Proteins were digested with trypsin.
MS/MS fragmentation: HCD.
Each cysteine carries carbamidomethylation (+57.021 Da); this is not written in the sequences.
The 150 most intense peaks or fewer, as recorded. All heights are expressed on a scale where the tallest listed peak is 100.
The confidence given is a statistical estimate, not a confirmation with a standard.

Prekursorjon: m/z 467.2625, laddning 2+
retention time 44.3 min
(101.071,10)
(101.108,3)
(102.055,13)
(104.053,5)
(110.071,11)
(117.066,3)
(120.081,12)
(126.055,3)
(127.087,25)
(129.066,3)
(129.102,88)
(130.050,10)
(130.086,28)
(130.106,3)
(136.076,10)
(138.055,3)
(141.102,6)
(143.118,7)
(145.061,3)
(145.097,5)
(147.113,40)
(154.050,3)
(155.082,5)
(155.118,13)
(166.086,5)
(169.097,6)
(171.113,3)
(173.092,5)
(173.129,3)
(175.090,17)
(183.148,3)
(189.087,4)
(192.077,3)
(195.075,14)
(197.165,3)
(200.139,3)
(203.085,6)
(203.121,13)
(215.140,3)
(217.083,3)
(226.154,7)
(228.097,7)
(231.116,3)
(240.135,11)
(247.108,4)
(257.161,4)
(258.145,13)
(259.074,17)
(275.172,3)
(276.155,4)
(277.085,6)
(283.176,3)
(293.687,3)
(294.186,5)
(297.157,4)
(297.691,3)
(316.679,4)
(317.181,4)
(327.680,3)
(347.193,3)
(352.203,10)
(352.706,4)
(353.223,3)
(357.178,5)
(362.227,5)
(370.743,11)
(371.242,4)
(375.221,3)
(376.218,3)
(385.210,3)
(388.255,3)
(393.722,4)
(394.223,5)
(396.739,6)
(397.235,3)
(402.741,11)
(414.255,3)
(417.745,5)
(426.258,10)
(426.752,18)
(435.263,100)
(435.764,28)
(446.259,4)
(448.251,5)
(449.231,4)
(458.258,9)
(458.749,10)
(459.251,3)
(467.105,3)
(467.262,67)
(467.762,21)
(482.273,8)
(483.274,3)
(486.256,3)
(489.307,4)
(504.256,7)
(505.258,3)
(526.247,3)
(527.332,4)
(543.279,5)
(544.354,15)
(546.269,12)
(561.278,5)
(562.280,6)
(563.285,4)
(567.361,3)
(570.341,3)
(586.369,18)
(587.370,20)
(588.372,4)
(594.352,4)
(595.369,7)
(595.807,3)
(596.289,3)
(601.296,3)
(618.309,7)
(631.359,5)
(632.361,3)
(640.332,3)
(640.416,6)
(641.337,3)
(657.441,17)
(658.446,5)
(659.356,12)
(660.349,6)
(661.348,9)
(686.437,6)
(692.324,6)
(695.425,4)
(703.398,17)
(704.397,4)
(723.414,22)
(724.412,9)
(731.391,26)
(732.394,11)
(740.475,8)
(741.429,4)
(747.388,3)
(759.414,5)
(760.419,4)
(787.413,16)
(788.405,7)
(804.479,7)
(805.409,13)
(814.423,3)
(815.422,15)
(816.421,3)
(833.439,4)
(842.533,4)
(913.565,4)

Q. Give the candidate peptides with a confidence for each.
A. [Acetyl]-SM[Oxidation]LRLQK, firm

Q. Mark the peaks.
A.
mz,ion
101.071,Imm-Q
101.108,Imm-K
102.055,a1
104.053,Imm-M
129.102,y1-18
130.050,b1
130.086,y1-17
130.106,y1-18 M+1
147.113,y1
257.161,y2-18
258.145,y2-17
259.074,b2-18
275.172,y2
277.085,b2
370.743,y6-64^2
371.242,y6-64^2 M+1
385.210,b6-18^2
388.255,y3
402.741,y6^2
435.263,parent-64^2
435.764,parent-64^2 M+1
458.258,parent-18^2
458.749,parent-17^2
459.251,parent-17^2 M+1
467.262,parent^2
467.762,parent^2 M+1
482.273,b4-64
483.274,b4-64 M+1
527.332,y4-17
544.354,y4
546.269,b4
631.359,a5
632.361,a5 M+1
640.416,y5-17
641.337,b5-18
657.441,y5
658.446,y5 M+1
659.356,b5
723.414,b6-64
724.412,b6-64 M+1
740.475,y6-64
759.414,a6
760.419,a6 M+1
787.413,b6
804.479,y6

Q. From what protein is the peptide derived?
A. Large ribosomal subunit protein eL19 (RPL19, P84098), residues 2 to 8.

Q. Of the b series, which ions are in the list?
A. b1, b2, b4, b5 and b6.